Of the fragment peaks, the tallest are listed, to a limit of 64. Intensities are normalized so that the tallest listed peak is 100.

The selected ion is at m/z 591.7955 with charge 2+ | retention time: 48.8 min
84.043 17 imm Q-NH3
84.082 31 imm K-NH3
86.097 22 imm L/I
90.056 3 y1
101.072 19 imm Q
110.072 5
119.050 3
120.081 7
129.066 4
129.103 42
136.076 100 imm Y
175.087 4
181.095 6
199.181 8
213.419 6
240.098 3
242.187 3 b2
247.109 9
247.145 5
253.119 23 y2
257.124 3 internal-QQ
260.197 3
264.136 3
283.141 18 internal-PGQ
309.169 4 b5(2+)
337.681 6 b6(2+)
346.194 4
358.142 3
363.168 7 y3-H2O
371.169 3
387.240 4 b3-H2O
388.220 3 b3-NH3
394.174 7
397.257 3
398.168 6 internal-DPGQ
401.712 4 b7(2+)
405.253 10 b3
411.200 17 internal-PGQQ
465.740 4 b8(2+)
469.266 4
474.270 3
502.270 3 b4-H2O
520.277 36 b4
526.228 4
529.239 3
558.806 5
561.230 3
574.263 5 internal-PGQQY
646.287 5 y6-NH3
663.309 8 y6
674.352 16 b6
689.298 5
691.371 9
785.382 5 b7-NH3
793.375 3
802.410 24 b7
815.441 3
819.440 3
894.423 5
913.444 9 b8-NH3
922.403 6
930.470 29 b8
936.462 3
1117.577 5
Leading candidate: KLYDPGQQYA [very high]
Intensity explained: 70%
Cleavages seen: 8 of 9
From protein: Rho GTPase-activating protein 45 (ARHGAP45, Q92619)
Residues: 532-541
Species: Homo sapiens
Observed mass: 1181.576 Da
Order not shown by the fragments: K1-L2

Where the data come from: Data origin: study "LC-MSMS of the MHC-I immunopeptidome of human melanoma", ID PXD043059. Sampled organism(s): Homo sapiens. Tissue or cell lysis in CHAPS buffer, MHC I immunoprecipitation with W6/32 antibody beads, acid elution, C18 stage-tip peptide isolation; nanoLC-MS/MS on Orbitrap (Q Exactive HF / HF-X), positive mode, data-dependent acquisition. The sample: extract: MHC class I immunoprecipitated peptides. No protease was used to prepare these peptides.